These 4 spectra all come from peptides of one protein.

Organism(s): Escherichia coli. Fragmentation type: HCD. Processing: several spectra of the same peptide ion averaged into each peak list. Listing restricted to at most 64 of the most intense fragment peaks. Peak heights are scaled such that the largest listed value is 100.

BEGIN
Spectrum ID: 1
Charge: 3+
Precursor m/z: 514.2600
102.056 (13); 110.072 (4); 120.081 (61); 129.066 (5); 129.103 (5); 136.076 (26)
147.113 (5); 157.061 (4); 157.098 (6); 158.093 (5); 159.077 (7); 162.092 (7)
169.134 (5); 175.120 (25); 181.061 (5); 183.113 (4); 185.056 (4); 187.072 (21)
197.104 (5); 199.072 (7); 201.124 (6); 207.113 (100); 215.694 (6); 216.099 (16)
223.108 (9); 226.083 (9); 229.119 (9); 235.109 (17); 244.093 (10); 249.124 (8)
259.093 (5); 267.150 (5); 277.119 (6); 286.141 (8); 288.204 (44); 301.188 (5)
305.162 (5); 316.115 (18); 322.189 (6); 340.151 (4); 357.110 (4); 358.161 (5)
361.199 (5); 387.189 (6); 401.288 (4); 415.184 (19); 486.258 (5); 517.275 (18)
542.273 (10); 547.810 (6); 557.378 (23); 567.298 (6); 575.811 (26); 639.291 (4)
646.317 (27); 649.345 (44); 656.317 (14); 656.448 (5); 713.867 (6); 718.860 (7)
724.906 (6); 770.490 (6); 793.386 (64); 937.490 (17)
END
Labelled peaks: 102.056 immonium E, 120.081 immonium F, 136.076 immonium Y, 158.093 y1-NH3, 175.120 y1, 216.099 a2, 226.083 b2-H2O, 244.093 b2, 305.162 y2-NH3, 322.189 y2, 361.199 int FGR, 542.273 y4, 567.298 y10-NH3 2+, 575.811 y10 2+, 639.291 y5-NH3, 649.345 y11 2+, 656.317 y5, 713.867 y12 2+, 937.490 y8
Match: NEFGRPALNGYFR
Match confidence: near certain

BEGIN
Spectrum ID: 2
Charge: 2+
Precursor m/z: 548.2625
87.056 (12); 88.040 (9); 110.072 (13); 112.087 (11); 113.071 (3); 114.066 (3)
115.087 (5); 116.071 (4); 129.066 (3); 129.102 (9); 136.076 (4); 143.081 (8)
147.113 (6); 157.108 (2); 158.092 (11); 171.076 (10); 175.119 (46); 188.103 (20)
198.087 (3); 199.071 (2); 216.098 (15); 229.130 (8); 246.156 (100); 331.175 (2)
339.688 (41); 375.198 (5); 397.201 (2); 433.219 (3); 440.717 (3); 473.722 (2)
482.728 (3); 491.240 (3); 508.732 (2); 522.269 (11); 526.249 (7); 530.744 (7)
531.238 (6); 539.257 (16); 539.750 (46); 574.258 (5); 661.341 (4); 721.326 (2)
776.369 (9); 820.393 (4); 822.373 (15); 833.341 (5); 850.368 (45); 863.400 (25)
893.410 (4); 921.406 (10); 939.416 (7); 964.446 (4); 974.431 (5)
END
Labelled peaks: 87.056 a1, 88.040 immonium D, 112.087 immonium R-NH3, 157.108 y1-H2O, 158.092 y1-NH3, 175.119 y1, 188.103 a2, 198.087 b2-H2O, 199.071 b2-NH3, 216.098 b2, 229.130 y2-NH3, 246.156 y2, 331.175 y5-NH3 2+, 339.688 y5 2+, 375.198 y3, 397.201 y6 2+, 433.219 int RFE, 440.717 y7 2+, 482.728 y8-NH3 2+, 491.240 y8 2+, 522.269 y4, 539.257 prec-H2O 2+, 539.750 prec-NH3 2+, 574.258 b5, 661.341 y5-NH3, 721.326 b6, 776.369 y6-NH3, 822.373 a7, 833.341 b7-NH3, 850.368 b7, 863.400 y7-NH3, 893.410 a8, 921.406 b8, 964.446 y8-NH3
Match: NTSDRFEAR
Match confidence: near certain

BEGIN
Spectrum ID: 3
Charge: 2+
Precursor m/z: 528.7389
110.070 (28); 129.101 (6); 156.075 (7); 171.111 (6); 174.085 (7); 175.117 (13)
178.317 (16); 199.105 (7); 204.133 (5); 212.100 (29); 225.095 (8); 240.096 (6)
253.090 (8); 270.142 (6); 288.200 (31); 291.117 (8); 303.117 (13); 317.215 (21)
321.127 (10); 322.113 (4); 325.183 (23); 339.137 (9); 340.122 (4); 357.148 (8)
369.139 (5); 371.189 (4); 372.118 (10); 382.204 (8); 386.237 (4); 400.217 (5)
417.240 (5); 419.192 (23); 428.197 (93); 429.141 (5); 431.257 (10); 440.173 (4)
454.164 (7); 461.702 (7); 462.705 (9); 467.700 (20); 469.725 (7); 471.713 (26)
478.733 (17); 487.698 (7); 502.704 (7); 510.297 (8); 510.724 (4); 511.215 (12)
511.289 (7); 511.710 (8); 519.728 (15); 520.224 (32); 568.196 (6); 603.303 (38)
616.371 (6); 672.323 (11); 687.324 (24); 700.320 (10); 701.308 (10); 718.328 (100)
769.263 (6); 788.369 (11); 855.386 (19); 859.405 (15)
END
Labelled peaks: 110.070 immonium H, 174.085 a2, 175.117 y1, 225.095 int SH, 253.090 int HN(+0.98), 288.200 y2, 321.127 b3-H2O, 322.113 b3-NH3, 339.137 b3, 340.122 int SHN(+0.98), 400.217 y3-NH3, 417.240 y3, 419.192 y7-H2O 2+, 428.197 y7 2+, 454.164 b4, 462.705 y8-H2O 2+, 471.713 y8 2+, 519.728 prec-H2O 2+, 520.224 prec-NH3 2+, 603.303 y5, 700.320 y6-H2O, 701.308 y6-NH3, 718.328 y6, 769.263 b7, 855.386 y7
Match: NSHN(+0.98)GEELR
Match confidence: near certain

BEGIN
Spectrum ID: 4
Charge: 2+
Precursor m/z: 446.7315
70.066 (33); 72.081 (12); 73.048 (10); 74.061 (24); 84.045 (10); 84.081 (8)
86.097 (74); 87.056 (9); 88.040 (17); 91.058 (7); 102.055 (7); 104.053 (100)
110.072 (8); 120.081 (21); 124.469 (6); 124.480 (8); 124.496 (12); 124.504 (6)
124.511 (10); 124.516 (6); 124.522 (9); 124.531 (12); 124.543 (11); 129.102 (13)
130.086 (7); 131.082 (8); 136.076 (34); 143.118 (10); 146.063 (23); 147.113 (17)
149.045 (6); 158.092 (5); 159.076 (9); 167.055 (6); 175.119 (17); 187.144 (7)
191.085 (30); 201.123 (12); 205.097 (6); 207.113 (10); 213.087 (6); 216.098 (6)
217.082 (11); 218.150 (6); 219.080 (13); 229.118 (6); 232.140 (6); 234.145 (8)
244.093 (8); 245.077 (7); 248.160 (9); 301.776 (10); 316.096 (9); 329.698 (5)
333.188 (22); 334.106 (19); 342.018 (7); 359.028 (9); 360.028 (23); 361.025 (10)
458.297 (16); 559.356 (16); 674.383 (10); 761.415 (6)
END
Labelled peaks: 74.061 immonium T, 86.097 immonium L/I, 88.040 immonium D, 104.053 immonium M, 158.092 y1-NH3, 175.119 y1, 191.085 a2, 219.080 b2, 232.140 y2, 316.096 b3-H2O, 333.188 y3, 334.106 b3, 559.356 y5, 674.383 y6, 761.415 y7
Match: MSDLLTGR
Match confidence: near certain

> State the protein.
Phosphoribosylformylglycinamidine synthase (purL, P15254).

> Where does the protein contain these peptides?
NEFGRPALNGYFR (378-390), NSHNGEELR (397-405), MSDLLTGR (1072-1079), NTSDRFEAR (1160-1168).

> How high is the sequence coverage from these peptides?
3%, that is 39 of 1295 residues.